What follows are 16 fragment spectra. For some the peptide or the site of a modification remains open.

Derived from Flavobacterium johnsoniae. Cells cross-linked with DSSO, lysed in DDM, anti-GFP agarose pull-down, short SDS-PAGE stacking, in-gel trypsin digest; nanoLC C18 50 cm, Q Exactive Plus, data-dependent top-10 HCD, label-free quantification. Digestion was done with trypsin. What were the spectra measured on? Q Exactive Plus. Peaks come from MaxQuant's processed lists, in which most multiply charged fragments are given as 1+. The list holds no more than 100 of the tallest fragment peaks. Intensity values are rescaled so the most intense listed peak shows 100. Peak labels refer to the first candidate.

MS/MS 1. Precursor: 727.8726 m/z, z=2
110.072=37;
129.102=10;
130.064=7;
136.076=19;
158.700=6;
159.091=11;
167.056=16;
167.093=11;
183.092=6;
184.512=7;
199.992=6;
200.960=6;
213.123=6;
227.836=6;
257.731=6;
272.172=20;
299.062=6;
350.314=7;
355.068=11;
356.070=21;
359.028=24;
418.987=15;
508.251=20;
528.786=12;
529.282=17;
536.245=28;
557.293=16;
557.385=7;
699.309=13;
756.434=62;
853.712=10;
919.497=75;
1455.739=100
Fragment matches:
Imm-H: 110.07
Imm-Y: 136.08
b2: 213.12
y2: 272.17
a5: 508.25
y10(2+): 528.79
b5: 536.25
y11(2+): 557.29
b6: 699.31
y8: 756.43
y9: 919.50
Putative IDs:
1) (fo)-LAEGHYGSGVAIPR (0.35)
2) another sequence or form (0.65)

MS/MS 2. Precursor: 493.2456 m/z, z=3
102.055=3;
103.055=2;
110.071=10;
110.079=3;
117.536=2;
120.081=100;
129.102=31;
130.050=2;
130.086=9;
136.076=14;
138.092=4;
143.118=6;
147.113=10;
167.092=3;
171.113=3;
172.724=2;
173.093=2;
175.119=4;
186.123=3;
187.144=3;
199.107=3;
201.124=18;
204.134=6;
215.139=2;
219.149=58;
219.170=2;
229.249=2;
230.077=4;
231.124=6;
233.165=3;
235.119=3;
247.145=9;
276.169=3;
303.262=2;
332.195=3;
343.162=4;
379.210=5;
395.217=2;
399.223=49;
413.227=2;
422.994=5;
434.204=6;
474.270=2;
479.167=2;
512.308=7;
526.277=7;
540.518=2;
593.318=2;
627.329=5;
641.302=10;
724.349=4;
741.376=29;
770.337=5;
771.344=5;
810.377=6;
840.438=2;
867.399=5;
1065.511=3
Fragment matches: -
Putative IDs: unidentified

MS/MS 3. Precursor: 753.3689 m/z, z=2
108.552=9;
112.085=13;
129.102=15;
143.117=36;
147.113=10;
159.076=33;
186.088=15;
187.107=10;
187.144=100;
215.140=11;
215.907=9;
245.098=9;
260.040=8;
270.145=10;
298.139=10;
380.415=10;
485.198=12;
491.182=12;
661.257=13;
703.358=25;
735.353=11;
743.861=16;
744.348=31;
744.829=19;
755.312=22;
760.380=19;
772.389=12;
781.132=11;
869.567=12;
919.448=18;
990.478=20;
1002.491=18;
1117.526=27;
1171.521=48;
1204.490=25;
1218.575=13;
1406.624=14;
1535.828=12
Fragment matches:
y1-H2O: 129.10
y1: 147.11
b2: 187.11
b3-H2O: 270.15
y6: 703.36
precursor-H2O(2+): 744.35
y8: 1002.49
y9: 1117.53
y10: 1218.58
Putative IDs:
1) VSTTDE(cam)IQDAELK (0.25)
2) VSTTDEIQDAE(cam)LK (0.20)
3) VSTTDEIQD(cam)AELK (0.20)
4) another sequence or form (0.35)

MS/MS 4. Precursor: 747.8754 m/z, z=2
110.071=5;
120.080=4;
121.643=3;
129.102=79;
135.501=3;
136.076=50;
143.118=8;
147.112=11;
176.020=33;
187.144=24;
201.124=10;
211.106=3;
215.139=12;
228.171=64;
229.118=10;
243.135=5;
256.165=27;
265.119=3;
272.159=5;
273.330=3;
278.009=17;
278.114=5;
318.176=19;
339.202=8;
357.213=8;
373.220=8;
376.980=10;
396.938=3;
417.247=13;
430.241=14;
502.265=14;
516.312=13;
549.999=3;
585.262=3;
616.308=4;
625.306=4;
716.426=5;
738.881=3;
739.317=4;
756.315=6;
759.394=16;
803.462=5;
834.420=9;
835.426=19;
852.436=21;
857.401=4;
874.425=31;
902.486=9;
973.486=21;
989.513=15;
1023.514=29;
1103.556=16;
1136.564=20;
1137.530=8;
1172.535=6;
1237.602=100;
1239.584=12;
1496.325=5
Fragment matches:
y1-H2O: 129.10
Imm-Y: 136.08
y1: 147.11
a2: 201.12
b2-H2O: 211.11
b2: 229.12
internal-VVG: 256.17
internal-ATV: 272.16
y3: 318.18
y4: 417.25
y5: 516.31
y12-NH3(2+): 625.31
y7: 716.43
precursor-H2O(2+): 738.88
y9: 902.49
y10: 989.51
y11: 1103.56
Putative IDs:
1) LDYNSS(fo)ATVVVGNK (0.85)
2) another sequence or form (0.15)

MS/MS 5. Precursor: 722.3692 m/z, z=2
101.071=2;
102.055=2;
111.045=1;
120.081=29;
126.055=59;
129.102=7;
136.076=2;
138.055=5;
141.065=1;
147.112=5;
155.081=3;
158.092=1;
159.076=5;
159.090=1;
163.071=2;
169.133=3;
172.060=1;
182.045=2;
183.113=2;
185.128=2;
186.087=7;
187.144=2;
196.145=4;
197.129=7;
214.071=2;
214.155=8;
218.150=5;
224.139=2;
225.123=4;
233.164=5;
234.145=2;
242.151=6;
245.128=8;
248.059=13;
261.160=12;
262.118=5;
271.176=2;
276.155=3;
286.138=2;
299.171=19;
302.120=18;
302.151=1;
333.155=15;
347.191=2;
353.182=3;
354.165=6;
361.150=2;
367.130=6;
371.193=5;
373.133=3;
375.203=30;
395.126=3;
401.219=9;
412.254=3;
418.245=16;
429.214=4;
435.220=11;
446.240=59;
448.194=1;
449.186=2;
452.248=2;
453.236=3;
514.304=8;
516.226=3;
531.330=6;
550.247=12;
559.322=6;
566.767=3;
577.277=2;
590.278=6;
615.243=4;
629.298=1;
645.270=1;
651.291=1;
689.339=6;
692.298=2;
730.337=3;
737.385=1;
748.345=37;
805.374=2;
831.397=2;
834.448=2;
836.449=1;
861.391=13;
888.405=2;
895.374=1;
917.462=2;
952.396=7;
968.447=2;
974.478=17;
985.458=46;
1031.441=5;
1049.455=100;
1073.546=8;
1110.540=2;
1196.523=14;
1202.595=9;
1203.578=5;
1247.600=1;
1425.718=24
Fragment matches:
a1: 101.07
Imm-E: 102.06
y1-H2O: 129.10
y1: 147.11
a2: 214.16
y2: 218.15
b2-H2O: 224.14
b2-NH3: 225.12
b2: 242.15
y3: 347.19
b3-H2O: 353.18
b3-NH3: 354.17
b3: 371.19
b4-H2O: 452.25
b4-NH3: 453.24
y5: 590.28
y6: 689.34
b6-H2O: 737.39
b7-H2O: 836.45
y7: 861.39
y8: 974.48
y9: 1073.55
y10: 1202.60
Putative IDs:
1) QLEVLD(cam)VNEEAK (0.40)
2) another sequence or form (0.60)

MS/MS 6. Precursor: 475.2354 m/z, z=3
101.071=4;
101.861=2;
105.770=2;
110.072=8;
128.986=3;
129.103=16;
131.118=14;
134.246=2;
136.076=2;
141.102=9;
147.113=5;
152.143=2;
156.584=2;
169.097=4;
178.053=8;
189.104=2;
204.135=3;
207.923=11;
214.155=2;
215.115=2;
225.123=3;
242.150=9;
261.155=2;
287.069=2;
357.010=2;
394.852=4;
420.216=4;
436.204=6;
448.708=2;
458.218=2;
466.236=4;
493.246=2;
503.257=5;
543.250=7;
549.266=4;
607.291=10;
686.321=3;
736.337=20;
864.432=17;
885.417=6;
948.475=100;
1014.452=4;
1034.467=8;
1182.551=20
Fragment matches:
Imm-Q: 101.07
Imm-H: 110.07
y1-H2O: 129.10
y1: 147.11
a2: 214.16
b2-NH3: 225.12
b2: 242.15
y2: 261.16
y11(3+): 394.85
y4: 503.26
y10(2+): 543.25
y8: 885.42
y9: 1014.45
y11: 1182.55
Putative IDs:
1) LQPAEGSTHNQNK (0.99)

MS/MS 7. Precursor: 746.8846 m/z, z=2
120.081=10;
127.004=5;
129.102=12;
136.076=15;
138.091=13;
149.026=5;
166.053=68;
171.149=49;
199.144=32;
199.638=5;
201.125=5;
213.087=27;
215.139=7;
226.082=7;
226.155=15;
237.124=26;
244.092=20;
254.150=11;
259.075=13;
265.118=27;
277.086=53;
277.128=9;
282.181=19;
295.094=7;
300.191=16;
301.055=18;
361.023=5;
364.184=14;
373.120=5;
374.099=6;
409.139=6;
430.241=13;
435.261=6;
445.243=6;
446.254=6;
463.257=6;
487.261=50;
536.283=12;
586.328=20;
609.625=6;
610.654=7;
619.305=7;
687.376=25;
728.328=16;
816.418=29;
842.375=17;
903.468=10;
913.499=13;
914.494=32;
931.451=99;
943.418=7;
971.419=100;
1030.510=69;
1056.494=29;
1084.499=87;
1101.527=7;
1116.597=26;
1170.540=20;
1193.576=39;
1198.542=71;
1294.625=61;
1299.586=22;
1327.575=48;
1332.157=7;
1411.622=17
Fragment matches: -
Putative IDs: none found

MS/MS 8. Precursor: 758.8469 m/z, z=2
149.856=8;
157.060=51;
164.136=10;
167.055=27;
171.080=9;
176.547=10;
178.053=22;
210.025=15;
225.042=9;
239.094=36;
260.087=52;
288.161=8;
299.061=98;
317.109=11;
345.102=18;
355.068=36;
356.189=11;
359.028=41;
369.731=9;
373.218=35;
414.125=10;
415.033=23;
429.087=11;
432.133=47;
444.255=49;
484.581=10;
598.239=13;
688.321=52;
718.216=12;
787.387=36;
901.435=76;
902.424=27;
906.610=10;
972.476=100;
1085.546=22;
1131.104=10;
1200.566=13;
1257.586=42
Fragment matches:
b2: 260.09
b3: 317.11
internal-D(cam)GD: 345.10
y3-NH3: 356.19
y3: 373.22
b4-H2O: 414.13
b4: 432.13
y4: 444.26
b6-H2O: 598.24
y6: 688.32
y7: 787.39
y8: 901.44
y9: 972.48
y10: 1085.55
y11: 1200.57
y12: 1257.59
Putative IDs:
1) SD(cam)GDLANVEDAPTR (0.60)
2) (cam)-SDGDLANVEDAPTR (0.10)
3) another sequence or form (0.30)

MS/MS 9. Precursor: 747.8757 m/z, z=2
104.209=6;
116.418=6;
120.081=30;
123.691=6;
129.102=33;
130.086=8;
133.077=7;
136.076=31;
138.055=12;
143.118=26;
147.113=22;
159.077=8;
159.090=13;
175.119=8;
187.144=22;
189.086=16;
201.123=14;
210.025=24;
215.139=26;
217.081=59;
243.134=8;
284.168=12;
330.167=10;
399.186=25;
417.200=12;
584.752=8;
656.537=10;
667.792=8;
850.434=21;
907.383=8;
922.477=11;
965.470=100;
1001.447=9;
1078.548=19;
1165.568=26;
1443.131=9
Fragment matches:
Imm-F: 120.08
y1-H2O: 129.10
y1-NH3: 130.09
y1: 147.11
a2: 189.09
internal-LS: 201.12
internal-EL-CO: 215.14
b2: 217.08
internal-EL: 243.13
b3: 330.17
b4-H2O: 399.19
b4: 417.20
y8: 850.43
y9: 965.47
y10: 1078.55
y11: 1165.57
Putative IDs:
1) SELSIN(deam)GFSGNQIK (0.90)

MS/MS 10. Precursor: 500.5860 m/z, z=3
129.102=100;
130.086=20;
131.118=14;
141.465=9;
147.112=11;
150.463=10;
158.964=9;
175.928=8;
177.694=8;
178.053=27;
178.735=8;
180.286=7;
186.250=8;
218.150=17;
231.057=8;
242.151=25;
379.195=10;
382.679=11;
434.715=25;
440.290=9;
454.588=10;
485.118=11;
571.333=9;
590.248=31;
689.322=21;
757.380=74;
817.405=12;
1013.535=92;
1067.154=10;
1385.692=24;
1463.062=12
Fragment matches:
y4: 590.25
y5: 689.32
y6: 817.41
y8: 1013.54
y11: 1385.69
Putative IDs:
1) NDEKPVKVD(cam)ENR (0.20)
2) NDEKPVKVDE(cam)NR (0.20)
3) another sequence or form (0.60)

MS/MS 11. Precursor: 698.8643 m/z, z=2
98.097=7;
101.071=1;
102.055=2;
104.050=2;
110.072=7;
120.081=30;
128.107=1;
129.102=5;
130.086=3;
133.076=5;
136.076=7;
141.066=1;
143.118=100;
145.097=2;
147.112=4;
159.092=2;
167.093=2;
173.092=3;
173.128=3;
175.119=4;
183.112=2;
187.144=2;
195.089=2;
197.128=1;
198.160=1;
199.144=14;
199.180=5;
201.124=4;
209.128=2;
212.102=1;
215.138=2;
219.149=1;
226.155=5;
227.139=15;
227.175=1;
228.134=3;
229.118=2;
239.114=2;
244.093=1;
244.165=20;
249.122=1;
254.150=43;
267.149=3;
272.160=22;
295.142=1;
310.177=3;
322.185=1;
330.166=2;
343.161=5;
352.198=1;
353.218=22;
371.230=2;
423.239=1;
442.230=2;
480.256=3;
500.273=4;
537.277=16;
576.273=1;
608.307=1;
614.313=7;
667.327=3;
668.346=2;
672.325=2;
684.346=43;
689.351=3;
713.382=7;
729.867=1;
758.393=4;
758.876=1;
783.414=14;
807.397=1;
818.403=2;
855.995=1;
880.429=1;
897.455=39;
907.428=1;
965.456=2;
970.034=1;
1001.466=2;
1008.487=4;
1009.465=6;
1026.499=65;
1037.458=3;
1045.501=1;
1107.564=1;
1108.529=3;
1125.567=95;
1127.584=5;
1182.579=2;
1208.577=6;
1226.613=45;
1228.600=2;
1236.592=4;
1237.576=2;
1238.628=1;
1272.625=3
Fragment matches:
Imm-E: 102.06
Imm-F: 120.08
a1: 143.12
internal-TV-CO: 173.13
y1: 175.12
internal-TV-H2O: 183.11
internal-TV: 201.12
internal-VE: 229.12
internal-EN: 244.09
a2: 244.17
internal-TF: 249.12
b2-H2O: 254.15
b2: 272.16
y2: 322.19
internal-TVE: 330.17
internal-VEN: 343.16
b3-H2O: 353.22
b3: 371.23
y3: 423.24
internal-VENV: 442.23
y4: 480.26
b4: 500.27
y5: 537.28
b5: 614.31
y6: 684.35
b6: 713.38
y7: 783.41
y8-NH3: 880.43
y8: 897.46
y9-H2O: 1008.49
y9-NH3: 1009.47
y9: 1026.50
y10-H2O: 1107.56
y10: 1125.57
y11: 1226.61
Putative IDs:
1) (cam)-ITVENVFGGTFR (0.85)
2) another sequence or form (0.15)

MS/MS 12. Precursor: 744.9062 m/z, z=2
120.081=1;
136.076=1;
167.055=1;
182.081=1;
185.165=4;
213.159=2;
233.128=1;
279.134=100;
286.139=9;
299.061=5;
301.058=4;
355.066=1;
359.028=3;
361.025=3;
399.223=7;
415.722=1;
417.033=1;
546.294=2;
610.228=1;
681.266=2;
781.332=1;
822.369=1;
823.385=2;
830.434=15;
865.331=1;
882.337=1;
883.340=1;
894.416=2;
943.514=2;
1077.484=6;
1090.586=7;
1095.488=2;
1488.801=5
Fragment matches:
Imm-F: 120.08
b3: 286.14
b4: 399.22
y7(2+): 415.72
b5: 546.29
y7: 830.43
y8: 943.51
y9: 1090.59
precursor: 1488.80
Putative IDs:
1) (fo)-TVGIFIPSKDEVR (0.35)
2) another sequence or form (0.65)

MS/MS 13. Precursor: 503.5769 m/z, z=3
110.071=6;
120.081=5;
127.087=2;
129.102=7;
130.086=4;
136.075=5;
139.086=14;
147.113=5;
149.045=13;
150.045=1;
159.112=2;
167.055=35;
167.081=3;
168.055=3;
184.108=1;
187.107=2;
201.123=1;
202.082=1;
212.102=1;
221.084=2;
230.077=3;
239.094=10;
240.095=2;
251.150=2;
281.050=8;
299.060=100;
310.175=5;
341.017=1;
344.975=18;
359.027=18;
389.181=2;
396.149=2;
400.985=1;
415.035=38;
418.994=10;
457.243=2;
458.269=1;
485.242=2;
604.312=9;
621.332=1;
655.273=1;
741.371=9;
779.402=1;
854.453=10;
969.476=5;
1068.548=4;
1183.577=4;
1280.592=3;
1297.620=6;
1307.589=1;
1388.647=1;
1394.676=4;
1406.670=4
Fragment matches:
Imm-H: 110.07
Imm-F: 120.08
y1-H2O: 129.10
y1-NH3: 130.09
Imm-Y: 136.08
y1: 147.11
a2: 184.11
b2: 212.10
y2: 310.18
y3: 457.24
y7(2+): 485.24
y4: 604.31
b6: 655.27
y5: 741.37
y6: 854.45
y7: 969.48
y8: 1068.55
y9: 1183.58
y10-NH3: 1280.59
y10: 1297.62
y11: 1394.68
Putative IDs:
1) (cam)-GPNDVDLHFFYK (0.80)
2) another sequence or form (0.20)

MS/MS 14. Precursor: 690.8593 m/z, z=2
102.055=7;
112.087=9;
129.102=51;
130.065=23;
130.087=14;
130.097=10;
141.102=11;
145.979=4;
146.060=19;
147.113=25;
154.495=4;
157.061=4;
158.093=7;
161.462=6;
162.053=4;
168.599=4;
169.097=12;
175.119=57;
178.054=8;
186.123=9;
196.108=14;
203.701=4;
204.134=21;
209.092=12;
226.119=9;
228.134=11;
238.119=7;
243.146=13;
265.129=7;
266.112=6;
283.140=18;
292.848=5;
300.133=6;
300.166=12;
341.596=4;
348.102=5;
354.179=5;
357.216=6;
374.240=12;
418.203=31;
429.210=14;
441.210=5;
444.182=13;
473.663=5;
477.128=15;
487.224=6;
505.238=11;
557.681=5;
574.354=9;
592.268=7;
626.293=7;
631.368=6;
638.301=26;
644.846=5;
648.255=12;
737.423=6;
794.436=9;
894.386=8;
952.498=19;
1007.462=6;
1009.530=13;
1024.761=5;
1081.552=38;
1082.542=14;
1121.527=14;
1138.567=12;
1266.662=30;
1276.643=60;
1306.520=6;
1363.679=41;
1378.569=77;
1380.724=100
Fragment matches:
Imm-E: 102.06
y1-H2O: 129.10
y1-NH3: 130.09
y1: 147.11
b2-NH3: 283.14
b2: 300.17
y3-NH3: 357.22
y3: 374.24
b3: 429.21
y5: 574.35
b5-H2O: 626.29
y6: 737.42
b7: 894.39
y8: 952.50
b8: 1007.46
y9: 1081.55
b9: 1121.53
y10: 1266.66
Putative IDs:
1) NK(cam)ENTYSLNIK (0.45)
2) (cam)-NKENTYSLNIK (0.25)
3) another sequence or form (0.30)

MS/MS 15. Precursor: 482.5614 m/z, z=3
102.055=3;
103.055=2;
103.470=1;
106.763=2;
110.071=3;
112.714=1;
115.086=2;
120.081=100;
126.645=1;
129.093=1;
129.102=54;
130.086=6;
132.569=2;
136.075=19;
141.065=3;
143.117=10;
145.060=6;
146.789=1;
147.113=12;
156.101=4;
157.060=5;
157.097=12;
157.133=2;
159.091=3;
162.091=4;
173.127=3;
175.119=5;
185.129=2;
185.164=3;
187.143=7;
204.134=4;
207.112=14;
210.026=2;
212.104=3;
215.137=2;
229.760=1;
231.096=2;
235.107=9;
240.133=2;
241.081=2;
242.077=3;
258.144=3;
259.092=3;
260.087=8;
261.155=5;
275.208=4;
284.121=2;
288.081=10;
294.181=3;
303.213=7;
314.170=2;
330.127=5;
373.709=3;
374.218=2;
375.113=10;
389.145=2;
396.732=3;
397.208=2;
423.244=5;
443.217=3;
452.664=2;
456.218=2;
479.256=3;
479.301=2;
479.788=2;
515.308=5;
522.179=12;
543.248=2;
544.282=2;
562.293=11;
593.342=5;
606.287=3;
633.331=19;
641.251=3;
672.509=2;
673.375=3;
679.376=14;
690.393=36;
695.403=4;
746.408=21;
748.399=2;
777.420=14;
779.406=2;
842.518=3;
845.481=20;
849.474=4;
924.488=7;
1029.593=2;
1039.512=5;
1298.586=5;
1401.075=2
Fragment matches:
Imm-F: 120.08
y1-H2O: 129.10
y1-NH3: 130.09
y1: 147.11
a2: 207.11
b2: 235.11
y2: 275.21
internal-SD(cam)D: 375.11
b3-H2O: 389.15
y4: 479.30
b4: 522.18
y5: 593.34
y10(2+): 606.29
y6-NH3: 673.38
y6: 690.39
y7: 777.42
y8: 924.49
y9: 1039.51
y11: 1298.59
Putative IDs:
1) FSD(cam)DFSPNGFKK (0.70)
2) another sequence or form (0.30)

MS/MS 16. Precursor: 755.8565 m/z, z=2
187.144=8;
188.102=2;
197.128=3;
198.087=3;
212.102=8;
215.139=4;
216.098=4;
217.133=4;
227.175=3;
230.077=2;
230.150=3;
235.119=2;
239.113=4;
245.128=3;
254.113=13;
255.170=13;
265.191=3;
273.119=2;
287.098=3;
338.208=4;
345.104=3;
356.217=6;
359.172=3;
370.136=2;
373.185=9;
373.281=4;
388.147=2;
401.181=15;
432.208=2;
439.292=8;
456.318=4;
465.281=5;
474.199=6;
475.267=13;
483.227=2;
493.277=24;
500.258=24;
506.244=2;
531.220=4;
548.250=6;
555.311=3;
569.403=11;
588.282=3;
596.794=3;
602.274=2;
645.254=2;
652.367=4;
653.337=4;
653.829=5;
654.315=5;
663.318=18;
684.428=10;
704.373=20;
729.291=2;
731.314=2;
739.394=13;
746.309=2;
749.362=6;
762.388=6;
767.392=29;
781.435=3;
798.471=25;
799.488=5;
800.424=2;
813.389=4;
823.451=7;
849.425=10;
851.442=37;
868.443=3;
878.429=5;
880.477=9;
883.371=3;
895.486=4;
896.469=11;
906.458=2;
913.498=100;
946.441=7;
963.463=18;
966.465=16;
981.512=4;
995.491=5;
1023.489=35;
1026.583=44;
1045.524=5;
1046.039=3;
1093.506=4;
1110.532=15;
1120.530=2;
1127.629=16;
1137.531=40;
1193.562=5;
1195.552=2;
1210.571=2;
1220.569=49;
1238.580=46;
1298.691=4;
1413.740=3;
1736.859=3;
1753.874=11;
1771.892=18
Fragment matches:
b2: 254.11
a3: 373.19
b3: 401.18
y4-NH3: 483.23
y4: 500.26
b4-NH3: 531.22
b4: 548.25
y5: 663.32
b6-H2O: 731.31
y6: 762.39
y7: 849.43
y8-NH3: 946.44
y8: 963.46
y9-NH3: 1093.51
y9: 1110.53
Putative IDs:
1) (fo)-QPFFNSVYPNNR (0.90)